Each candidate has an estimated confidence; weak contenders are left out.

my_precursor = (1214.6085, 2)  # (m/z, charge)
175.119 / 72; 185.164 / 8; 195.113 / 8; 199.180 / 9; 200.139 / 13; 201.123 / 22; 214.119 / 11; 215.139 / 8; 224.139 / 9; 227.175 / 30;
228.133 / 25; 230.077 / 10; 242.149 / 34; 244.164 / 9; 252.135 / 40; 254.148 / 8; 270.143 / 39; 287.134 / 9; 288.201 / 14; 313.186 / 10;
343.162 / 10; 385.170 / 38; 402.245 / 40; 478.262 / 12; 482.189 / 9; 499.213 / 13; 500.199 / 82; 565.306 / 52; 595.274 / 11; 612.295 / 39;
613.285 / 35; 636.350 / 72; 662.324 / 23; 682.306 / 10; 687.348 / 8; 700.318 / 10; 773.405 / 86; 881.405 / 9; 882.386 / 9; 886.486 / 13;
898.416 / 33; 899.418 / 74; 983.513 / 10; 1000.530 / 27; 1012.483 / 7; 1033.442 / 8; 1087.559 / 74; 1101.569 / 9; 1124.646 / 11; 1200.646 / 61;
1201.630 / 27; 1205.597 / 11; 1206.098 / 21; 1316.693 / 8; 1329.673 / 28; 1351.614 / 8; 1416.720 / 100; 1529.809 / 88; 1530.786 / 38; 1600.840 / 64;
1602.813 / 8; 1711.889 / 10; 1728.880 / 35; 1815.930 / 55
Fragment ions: nothing assigned
Suggested sequence: unknown

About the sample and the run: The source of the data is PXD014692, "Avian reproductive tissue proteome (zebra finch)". Taxon: Taeniopygia guttata. Sample conditions: run type: fraction series; extract: RIPA buffer protein extract, SDS-PAGE in-gel tryptic digest. Protein cleavage by trypsin. Mass spectrometer: Q Exactive. Fragmentation method: HCD.